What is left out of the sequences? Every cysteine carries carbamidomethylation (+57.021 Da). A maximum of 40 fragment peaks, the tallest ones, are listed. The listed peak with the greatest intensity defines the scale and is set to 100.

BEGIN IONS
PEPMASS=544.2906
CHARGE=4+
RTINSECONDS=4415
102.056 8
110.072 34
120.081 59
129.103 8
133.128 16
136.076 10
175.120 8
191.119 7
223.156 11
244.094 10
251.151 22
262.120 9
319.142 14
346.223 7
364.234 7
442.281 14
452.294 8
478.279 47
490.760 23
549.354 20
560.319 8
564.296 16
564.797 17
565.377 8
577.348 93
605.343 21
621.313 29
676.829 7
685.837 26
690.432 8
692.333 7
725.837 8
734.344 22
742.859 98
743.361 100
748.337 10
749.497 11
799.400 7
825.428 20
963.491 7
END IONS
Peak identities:
| m/z | ion |
|---|---|
| 175.120 | y1 |
| 490.760 | y8++ |
| 564.296 | y9++ |
| 621.313 | y10++ |
| 685.837 | y11++ |
| 742.859 | y12++ |
| 799.400 | y13++ |
| 251.151 | b2 |
| 364.234 | b3 |
| 478.279 | b4 |
| 577.348 | b5 |
| 690.432 | b6 |
| 692.333 | y5-NH3 |
| 963.491 | y8-NH3 |
| 676.829 | y11-H2O++ |
| 734.344 | y12-NH3++ |
| 346.223 | b3-H2O |
| 560.319 | b5-NH3 |
| 223.156 | a2 |
| 549.354 | a5 |
| 244.094 | int(NE) |
| 262.120 | int(NF) |
| 319.142 | int(NFG) |
| 102.056 | E immonium |
| 110.072 | H immonium |
| 120.081 | F immonium |
| 564.797 | y9++ isotope |
| 743.361 | y12++ isotope |
Possible identities:
#1 HLLNVINENFGTLAFCRR 99%
Molecular formula: C96H152N30O26S | Calculated monoisotopic mass: 2173.1215 Da | Share of listed intensity explained: 84% | Source protein: Methionine aminopeptidase 2 (METAP2, P50579) | Position in protein: 401-418 | Neutral mass: 2173.133 Da

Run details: Taxonomy: Homo sapiens. The sample: extract: whole proteome; method: triplex SILAC (light/medium/heavy), basic reversed-phase fractionation, Q Exactive; silac mix: light DMSO, medium lenalidomide 1 uM, heavy lenalidomide 10 uM; fraction: 13. The digest was prepared with trypsin. Ions fragmented via HCD.